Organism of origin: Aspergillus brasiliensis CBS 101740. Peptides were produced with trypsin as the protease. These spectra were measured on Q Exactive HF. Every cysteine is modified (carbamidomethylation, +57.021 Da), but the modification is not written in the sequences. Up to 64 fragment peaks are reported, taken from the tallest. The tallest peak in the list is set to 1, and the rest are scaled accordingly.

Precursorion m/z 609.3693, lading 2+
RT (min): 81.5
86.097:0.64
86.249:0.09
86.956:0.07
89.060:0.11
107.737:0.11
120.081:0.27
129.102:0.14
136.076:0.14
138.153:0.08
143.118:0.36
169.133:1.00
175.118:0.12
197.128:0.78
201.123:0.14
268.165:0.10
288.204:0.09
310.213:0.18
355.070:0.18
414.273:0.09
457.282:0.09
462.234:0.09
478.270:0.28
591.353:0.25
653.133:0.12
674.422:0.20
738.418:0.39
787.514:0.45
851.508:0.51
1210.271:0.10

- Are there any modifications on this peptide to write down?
  Yes, the peptide is modified: oxidation on M9.

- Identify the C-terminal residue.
  Lysine, symbol K.

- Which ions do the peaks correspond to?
  immonium L/I 86.097
immonium F 120.081
y1-H2O 129.102
a2 143.118
b3 268.165
internal LPV 310.213
y4-CH4SO 414.273
internal PVLF 457.282
y4 478.270
y5 591.353
y6-CH4SO 674.422
y6 738.418
y7 851.508

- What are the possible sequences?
  GLPVLFLAM(+15.99)IK, probability 99%

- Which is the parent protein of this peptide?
  Protein transport protein SEC24 (ASPBRDRAFT_496933, A0A1L9UNV7), residues 717 to 727.